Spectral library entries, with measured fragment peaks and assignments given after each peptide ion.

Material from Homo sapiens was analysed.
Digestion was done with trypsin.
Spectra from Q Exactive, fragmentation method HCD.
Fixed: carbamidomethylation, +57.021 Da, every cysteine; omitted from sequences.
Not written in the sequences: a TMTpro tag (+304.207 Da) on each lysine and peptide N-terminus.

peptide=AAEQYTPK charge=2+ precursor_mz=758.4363
101.071 <3> <imm. Q>
110.072 <4>
136.076 <9> <imm. Y>
161.801 <5>
169.134 <2>
171.113 <3>
175.119 <3>
182.081 <3>
230.170 <18>
232.177 <3>
233.180 <14>
240.098 <3>
244.166 <3>
272.171 <2>
305.214 <21> <intact tag>
319.210 <3>
323.224 <3>
329.146 <5> <int AEQ>
348.257 <14> <a1>
375.166 <2>
376.251 <41> <b1>
387.236 <6>
388.287 <9>
392.250 <4>
394.253 <3>
409.344 <2>
419.294 <3> <a2>
447.289 <21> <b2>
451.320 <22> <y1>
547.370 <6>
548.340 <5> <a3>
548.372 <100> <y2>
576.331 <30> <b3>
593.359 <7>
631.408 <3> <y3-H2O>
647.218 <2>
649.419 <19> <y3>
676.395 <7> <a4>
704.389 <41> <b4>
769.420 <2>
812.484 <8> <y4>
823.463 <2>
839.456 <13> <a5>
867.452 <30> <b5>
923.513 <4> <y5-NH3>
924.470 <7>
940.513 <7>
950.490 <8> <b6-H2O>
951.480 <3> <b6-NH3>
968.500 <27> <b6>
995.507 <2>
996.518 <3>
1286.688 <3>
1289.661 <4>
1293.681 <2>
1294.679 <3>
1316.715 <2>
1336.710 <2>
1341.717 <2>
1354.728 <13>
1357.742 <5>
1358.740 <5>
1359.747 <9>
1360.747 <11>
Estimated confidence: very high, 99%